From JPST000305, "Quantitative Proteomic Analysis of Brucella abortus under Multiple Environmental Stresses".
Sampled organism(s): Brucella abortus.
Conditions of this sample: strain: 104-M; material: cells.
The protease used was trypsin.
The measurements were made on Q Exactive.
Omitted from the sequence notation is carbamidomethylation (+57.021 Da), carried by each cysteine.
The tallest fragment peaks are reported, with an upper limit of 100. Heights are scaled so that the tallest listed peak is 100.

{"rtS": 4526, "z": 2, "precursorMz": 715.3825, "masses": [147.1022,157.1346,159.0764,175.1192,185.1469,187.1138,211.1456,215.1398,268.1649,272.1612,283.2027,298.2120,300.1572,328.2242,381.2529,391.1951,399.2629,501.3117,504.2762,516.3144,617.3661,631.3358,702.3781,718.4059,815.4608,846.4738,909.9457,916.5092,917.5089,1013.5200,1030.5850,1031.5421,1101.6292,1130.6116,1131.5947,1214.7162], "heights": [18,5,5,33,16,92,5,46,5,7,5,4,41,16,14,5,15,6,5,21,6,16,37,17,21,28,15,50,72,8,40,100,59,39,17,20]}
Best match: GELVDTLADLIDR (0.99)
PTMs: none | Chemical formula: C61H104N16O23 | Theoretical neutral mass: 1428.7460 Da | Bond coverage: 8 of 12 | Protein's organism: Brucella abortus | Observed mass: 1428.750 Da | Order not fixed by the main ion series: G1-L3, L10-D12
Ion assignments:
175.1192	y1
516.3144	y4
631.3358	y5
702.3781	y6
815.4608	y7
916.5092	y8
1031.5421	y9
1130.6116	y10
300.1572	b3
1013.5200	y9-H2O
159.0764	a2
272.1612	a3
Apparently also in the isolation window: TLIALAQTIISER, charge 2, m/z 714.93; its peaks: b2 215.1398, b3 328.2242, y3 391.1951, b4 399.2629, y4 504.2762, y5 617.3661, y6 718.4059, y7 846.4738, y8 917.5089, y9 1030.5850, y10 1101.6292, y11 1214.7162